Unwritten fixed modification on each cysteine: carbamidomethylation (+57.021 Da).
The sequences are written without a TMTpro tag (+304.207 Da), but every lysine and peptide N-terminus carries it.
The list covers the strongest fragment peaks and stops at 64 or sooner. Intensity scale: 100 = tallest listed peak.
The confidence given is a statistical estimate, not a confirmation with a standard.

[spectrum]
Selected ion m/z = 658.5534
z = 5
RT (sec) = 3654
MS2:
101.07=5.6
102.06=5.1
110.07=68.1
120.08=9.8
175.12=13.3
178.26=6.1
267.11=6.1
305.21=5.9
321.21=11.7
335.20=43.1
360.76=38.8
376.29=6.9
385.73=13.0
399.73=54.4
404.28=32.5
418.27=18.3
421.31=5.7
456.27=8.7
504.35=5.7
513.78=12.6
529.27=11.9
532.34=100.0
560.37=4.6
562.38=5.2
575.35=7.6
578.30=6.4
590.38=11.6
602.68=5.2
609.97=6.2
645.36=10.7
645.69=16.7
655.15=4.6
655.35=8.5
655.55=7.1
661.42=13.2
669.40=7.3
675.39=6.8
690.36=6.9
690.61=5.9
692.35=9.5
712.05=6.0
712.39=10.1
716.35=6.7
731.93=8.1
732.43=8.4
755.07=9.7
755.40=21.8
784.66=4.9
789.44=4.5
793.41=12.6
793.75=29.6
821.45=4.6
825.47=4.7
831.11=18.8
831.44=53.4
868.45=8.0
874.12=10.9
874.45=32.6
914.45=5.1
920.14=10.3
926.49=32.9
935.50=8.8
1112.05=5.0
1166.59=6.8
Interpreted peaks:
175.12: y1 +R
360.76: y3^2 +KL
418.27: y4^2 +N[Deamidated]
575.35: y7^2 +SQV
675.39: y9^2 +AE
731.93: y10^2 +I
645.36: y14^3
712.05: y16^3 +AE
755.07: y17^3 +E
793.41: y18^3 +D
831.11: y19^3 +L
874.12: y20^3 +E
404.28: b1 +V
532.34: b2 +Q
669.40: b3 +H
335.20: b3^2
399.73: b4^2 +E
456.27: b5^2 +L
513.78: b6^2 +D
578.30: b7^2 +E
376.29: a1
504.35: a2
655.15: p-NH3^5
267.11: internal HE
661.42: internal N[Deamidated]KL
101.07: immonium Q
102.06: immonium E
110.07: immonium H
305.21: whole tag
645.69: y14^3 M+1
655.35: p-NH3^5 M+1
655.55: p-NH3^5 M+2
712.39: y16^3 M+1
732.43: y10^2 M+1
755.40: y17^3 M+1
793.75: y18^3 M+1
831.44: y19^3 M+1
874.45: y20^3 M+1
Assignment: VQHELDEAEERADIAESQVN[Deamidated]KLR (probable, 90%)
Monoisotopic mass: 3287.7243 Da
Precursor mass error: +1.9 ppm
Intensity explained: 77%
Bonds covered: 14 of 22
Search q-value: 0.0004
Measured neutral mass: 3287.731 Da
Order taken from the database: A8-E9, E10-D13, A15-E16, S17-V19, K21-L22

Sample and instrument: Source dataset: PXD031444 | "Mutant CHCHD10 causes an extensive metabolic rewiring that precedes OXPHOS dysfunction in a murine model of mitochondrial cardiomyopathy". Source species: Mus musculus. Experimental condition: material: heart. Digestion: trypsin. Spectra were acquired by HCD fragmentation; the instrument was Orbitrap Fusion Lumos.